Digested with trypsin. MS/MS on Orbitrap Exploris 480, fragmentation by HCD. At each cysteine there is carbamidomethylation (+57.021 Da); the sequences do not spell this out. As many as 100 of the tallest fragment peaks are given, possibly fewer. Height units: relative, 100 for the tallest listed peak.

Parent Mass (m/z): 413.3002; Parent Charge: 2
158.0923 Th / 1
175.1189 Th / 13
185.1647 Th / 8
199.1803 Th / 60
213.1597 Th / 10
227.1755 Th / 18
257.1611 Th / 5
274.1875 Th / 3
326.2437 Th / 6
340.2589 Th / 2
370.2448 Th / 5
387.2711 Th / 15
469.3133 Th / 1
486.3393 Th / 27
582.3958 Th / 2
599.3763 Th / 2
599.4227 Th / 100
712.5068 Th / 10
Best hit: LILVLVR 0.99
Mods: none; Chemical formula: C40H76N10O8; Explained intensity: 99%; Backbone bonds with an ion: 6 of 6; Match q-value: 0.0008
Peak assignments:
  175.1189 y1
  274.1875 y2
  387.2711 y3
  486.3393 y4
  599.4227 y5
  712.5068 y6
  227.1755 b2
  340.2589 b3
  158.0923 y1-NH3
  257.1611 y2-NH3
  370.2448 y3-NH3
  469.3133 y4-NH3
  582.3958 y5-NH3
  199.1803 a2
  185.1647 int LV-CO
  213.1597 int LV
  326.2437 int ILV